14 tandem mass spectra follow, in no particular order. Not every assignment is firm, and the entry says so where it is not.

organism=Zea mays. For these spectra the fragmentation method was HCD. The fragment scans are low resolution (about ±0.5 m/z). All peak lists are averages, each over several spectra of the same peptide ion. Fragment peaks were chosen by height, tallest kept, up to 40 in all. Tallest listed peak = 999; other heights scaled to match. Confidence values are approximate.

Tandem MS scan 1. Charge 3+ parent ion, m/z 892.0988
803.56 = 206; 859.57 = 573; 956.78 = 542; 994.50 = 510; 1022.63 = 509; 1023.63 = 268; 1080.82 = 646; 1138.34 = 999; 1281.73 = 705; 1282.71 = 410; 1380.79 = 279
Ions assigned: y8 at 859.57, y9 +Y at 1022.63, y11 +MQ at 1281.73, y12 +V at 1380.79, y17 2+ at 956.78, y19 2+ +TF at 1080.82, y20 2+ +D at 1138.34, y9 13C at 1023.63, y11 13C at 1282.71
Proposed sequence: TAVQDTFSYGSHVMQYGSLELNVK 0.90

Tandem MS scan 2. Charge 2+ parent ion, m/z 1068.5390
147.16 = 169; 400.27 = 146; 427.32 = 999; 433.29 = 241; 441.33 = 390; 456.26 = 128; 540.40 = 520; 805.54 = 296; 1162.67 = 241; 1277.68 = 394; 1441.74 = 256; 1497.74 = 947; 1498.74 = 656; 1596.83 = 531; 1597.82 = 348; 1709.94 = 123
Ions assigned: y1 +K at 147.16, y5 at 433.29, y9 at 805.54, y12 +ELD at 1162.67, y13 +D at 1277.68, y15 +GY at 1497.74, y16 +V at 1596.83, y17 +I at 1709.94, b4 at 427.32, b5 +I at 540.40, y15 13C at 1498.74, y16 13C at 1597.82
Proposed sequence: VLDVIVGYDELDAEATGAASK 0.90

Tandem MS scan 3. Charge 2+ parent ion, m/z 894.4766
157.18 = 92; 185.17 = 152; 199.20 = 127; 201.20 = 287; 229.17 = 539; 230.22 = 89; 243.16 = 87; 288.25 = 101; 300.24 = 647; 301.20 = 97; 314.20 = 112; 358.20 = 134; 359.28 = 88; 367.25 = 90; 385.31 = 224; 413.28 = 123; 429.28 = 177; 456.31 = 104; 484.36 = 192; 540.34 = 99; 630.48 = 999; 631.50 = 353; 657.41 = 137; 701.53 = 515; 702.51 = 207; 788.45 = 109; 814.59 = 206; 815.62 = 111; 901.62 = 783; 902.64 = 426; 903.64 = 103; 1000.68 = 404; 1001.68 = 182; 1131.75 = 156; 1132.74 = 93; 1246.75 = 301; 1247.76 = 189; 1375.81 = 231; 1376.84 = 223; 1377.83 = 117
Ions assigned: y6 at 630.48, y7 +A at 701.53, y8 +L at 814.59, y9 +S at 901.62, y10 +V at 1000.68, y11 +M at 1131.75, y12 +D at 1246.75, y13 +E at 1375.81, b2 +VE at 229.17, b3 +A at 300.24, b4 +L at 413.28, b6 +ED at 657.41, b7 +M at 788.45, y4-NH3 at 429.28, a2 at 201.20, a4 at 385.31, y6 13C at 631.50, y7 13C at 702.51, y8 13C at 815.62, y9 13C at 902.64, y10 13C at 1001.68, y11 13C at 1132.74, y12 13C at 1247.76, y13 13C at 1376.84
Proposed sequence: VEALEDMVSLAPSSLVK 0.99

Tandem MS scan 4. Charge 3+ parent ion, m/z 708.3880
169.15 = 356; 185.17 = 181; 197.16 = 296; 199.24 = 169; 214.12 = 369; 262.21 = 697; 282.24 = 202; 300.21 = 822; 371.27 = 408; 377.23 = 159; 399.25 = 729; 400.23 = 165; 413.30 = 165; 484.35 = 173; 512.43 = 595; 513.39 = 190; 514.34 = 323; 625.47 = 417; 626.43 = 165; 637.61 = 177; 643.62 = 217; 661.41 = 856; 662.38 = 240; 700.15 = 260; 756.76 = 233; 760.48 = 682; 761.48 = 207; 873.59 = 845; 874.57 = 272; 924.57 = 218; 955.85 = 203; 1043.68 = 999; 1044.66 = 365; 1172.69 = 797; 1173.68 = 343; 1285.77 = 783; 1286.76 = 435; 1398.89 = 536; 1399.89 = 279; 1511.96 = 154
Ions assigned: y2 +SR at 262.21, y3 +D at 377.23, y4 +H at 514.34, y5 +F at 661.41, y6 +V at 760.48, y7 +L at 873.59, y9 +GI at 1043.68, y10 +E at 1172.69, y11 +L at 1285.77, y11 2+ at 643.62, y12 +I at 1398.89, y12 2+ at 700.15, y13 +I at 1511.96, y13 2+ at 756.76, y17 2+ at 955.85, y17 3+ at 637.61, b2 +VN at 214.12, b2-NH3 at 197.16, y5 13C at 662.38, y6 13C at 761.48, y7 13C at 874.57, y9 13C at 1044.66, y10 13C at 1173.68, y11 13C at 1286.76, y12 13C at 1399.89
Proposed sequence: VNPSDVIILEGILVFHDSR 0.99

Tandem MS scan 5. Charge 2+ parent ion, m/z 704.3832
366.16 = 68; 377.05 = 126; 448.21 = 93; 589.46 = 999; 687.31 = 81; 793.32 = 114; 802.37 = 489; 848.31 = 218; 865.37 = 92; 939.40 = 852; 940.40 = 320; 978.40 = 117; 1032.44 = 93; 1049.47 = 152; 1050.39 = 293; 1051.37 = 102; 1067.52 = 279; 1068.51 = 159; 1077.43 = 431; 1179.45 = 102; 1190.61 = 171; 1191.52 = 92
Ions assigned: y7 at 802.37, y8 +H at 939.40, y9 +Q at 1067.52, b9 at 1077.43, b10 +L at 1190.61, y9-NH3 at 1050.39, y10-H2O 2+ at 589.46, b6-H2O at 687.31, y9-H2O or a9 at 1049.47, y8 13C at 940.40, y9-NH3 13C at 1051.37, y9 13C at 1068.51, b10 13C at 1191.52
Proposed sequence: VIQQHVENELAK 0.90

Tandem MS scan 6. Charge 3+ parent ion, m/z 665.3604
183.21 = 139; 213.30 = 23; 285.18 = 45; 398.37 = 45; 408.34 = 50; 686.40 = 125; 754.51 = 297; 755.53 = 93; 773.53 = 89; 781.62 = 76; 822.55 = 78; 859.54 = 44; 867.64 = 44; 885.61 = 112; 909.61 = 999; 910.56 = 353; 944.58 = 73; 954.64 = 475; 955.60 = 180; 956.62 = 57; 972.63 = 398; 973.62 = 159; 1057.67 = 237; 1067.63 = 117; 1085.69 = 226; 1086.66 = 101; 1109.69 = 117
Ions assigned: y8 at 909.61, y10 +SI at 1109.69, y11 3+ +L at 408.34, b8 at 885.61, b9 +S at 972.63, b10 +I at 1085.69, b14 2+ at 781.62, b7-H2O at 754.51, b9-H2O at 954.64, b10-H2O at 1067.63, a9 at 944.58, a10 at 1057.67, b7-H2O 13C at 755.53, y8 13C at 910.56, b9-H2O 13C at 955.60, b9 13C at 973.62, b10 13C at 1086.66
Proposed sequence: RSDNVLSLSIPLHEATNK 0.90

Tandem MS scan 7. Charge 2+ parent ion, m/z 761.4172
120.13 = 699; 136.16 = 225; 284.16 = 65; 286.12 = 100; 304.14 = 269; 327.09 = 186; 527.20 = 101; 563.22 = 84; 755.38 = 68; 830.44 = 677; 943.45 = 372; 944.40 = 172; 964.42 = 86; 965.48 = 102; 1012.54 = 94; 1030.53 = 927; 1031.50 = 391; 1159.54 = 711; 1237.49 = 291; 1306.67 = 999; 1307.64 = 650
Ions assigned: y2 +ER at 304.14, y7 at 830.44, y8 +L at 943.45, y9 +S at 1030.53, y10 +E at 1159.54, y11 +F at 1306.67, y2-H2O at 286.12, y9-H2O at 1012.54, a9 at 964.42, imm. F at 120.13, y8 13C at 944.40, y9 13C at 1031.50, y11 13C at 1307.64
Proposed sequence: SKFESLVSNLIER 0.99

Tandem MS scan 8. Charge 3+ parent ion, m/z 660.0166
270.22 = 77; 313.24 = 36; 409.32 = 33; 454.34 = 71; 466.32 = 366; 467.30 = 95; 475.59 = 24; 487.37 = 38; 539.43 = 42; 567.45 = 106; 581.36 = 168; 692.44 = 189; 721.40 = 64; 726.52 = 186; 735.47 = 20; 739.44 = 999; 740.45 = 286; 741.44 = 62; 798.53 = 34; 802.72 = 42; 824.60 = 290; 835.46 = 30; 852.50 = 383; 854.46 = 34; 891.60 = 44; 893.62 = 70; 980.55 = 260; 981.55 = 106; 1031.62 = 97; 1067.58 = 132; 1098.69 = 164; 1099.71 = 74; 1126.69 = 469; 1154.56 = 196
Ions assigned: y3 +YQR at 466.32, y4 +D at 581.36, y6 +AS at 739.44, y7 +I at 852.50, y9 +GA at 980.55, y10 +S at 1067.58, y11 +S at 1154.56, b2 +RI at 270.22, b4 +PS at 454.34, b5 +I at 567.45, b8 +SAV at 824.60, b12 at 1126.69, y6-H2O at 721.40, y7-NH3 at 835.46, a5 at 539.43, a12 at 1098.69, y3 13C at 467.30, y6 13C at 740.45, y9 13C at 981.55
Proposed sequence: RIPSISAVSSGAIASDYQR 0.99

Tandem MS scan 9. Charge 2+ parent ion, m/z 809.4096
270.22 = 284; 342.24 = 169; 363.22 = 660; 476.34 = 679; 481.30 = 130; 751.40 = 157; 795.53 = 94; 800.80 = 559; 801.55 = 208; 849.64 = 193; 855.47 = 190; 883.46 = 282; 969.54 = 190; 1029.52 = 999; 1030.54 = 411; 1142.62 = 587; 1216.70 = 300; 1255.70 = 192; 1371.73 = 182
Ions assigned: y3 +DTK at 363.22, y4 +L at 476.34, y7 +IFI at 849.64, y10 +HDD at 1216.70, b9 at 1029.52, b10 +I at 1142.62, b11 +L at 1255.70, b3-H2O at 270.22, b7-H2O at 751.40, prec-H2O 2+ at 800.80, b9 13C at 1030.54
Proposed sequence: SSLNHDDIFILDTK 0.90

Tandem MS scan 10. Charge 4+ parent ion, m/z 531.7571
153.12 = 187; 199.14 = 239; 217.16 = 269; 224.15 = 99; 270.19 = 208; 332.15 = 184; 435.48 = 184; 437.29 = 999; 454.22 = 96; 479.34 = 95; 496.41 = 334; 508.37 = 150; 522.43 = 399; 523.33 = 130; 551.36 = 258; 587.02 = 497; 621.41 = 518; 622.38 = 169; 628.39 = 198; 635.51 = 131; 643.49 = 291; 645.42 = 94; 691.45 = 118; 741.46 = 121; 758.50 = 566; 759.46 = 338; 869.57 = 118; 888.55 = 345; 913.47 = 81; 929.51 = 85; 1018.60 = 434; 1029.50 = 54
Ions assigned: y4 at 496.41, y5 +F at 643.49, y6 +D at 758.50, y8 +ME at 1018.60, y10 2+ +GP at 587.02, b4 at 437.29, b6 +IA at 621.41, y4-NH3 at 479.34, y7-H2O at 869.57, y11-H2O 2+ at 635.51, b7-NH3 at 691.45, b14 2+ or y6-NH3 at 741.46, b6 13C at 622.38, y6 13C at 759.46
Proposed sequence: VHEAIASEDGPMEDFHVLK 0.90

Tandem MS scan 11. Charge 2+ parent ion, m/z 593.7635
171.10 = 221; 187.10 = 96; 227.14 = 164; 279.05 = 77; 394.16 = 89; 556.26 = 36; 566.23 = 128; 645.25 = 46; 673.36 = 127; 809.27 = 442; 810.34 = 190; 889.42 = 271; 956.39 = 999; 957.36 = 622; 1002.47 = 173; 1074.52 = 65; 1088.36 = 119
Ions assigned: y7 at 809.27, y8 +F at 956.39, y7 13C at 810.34, y8 13C at 957.36
Proposed sequence: VMFEDGDFAR 0.60

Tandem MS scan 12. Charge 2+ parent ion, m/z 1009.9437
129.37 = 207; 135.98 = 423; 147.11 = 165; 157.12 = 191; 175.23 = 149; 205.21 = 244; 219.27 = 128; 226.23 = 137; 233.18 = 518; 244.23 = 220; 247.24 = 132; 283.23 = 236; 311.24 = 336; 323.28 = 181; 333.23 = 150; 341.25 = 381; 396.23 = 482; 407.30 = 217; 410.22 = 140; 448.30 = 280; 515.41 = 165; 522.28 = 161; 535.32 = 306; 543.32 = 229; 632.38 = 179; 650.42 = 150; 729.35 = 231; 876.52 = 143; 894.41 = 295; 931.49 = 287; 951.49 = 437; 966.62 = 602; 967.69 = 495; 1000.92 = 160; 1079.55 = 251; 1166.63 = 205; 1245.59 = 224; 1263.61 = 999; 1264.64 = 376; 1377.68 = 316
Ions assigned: y1 +K at 147.11, y3 +GE at 333.23, y4 +N[Deamidated] at 448.30, y5 +S at 535.32, y6 +D at 650.42, y8 +PF at 894.41, y9 +G at 951.49, y11 +GA at 1079.55, y12 +S at 1166.63, y13 +P at 1263.61, y14 +N at 1377.68, b2 +TM at 233.18, b3 +Y at 396.23, b4 +F at 543.32, y8-H2O at 876.52, y13-H2O at 1245.59, a2 at 205.21, a4 at 515.41, y6-H2O or y13 2+ at 632.38, prec-H2O 2+ at 1000.92, imm. Y at 135.98, y13 13C at 1264.64
Proposed sequence: TMYFVNPSGAGPFDSN[Deamidated]GEK 0.99

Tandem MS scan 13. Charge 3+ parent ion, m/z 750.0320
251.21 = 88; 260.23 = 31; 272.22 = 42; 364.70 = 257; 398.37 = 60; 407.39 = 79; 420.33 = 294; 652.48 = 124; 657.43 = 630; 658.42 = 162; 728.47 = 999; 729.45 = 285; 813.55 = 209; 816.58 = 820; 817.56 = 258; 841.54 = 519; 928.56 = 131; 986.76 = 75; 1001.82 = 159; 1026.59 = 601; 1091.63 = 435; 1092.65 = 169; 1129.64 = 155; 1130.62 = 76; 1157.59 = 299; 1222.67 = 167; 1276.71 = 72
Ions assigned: y3 +WSK at 420.33, y7 at 816.58, y9 +FQ at 1091.63, y10 +M at 1222.67, b7 at 657.43, b8 +A at 728.47, b8 2+ at 364.70, b9 +I at 841.54, b11 +GQ at 1026.59, b12 +M at 1157.59, a9 at 813.55, a12 at 1129.64, a13 at 1276.71, b7 13C at 658.42, b8 13C at 729.45, y7 13C at 817.56, y9 13C at 1092.65
Proposed sequence: RGSSGPDAIGQMFQGPELWSK 0.90

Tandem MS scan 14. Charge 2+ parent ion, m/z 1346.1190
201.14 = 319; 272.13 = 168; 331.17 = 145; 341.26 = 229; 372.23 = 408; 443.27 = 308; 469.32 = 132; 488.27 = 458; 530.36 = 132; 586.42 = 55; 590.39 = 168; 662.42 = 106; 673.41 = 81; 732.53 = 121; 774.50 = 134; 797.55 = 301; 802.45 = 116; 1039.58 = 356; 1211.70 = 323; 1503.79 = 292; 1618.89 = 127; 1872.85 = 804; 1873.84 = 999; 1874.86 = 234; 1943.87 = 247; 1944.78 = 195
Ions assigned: y7 at 797.55, y9 +LE at 1039.58, y11 +GD at 1211.70, y18 at 1872.85, y19 +A at 1943.87, b5 at 488.27, b4-H2O at 341.26, b8-NH3 at 802.45, a4 at 331.17, y18 13C at 1873.84, y19 13C at 1944.78
Proposed sequence: SAAEELFAPSADGSFGDLESTYEAVK 0.60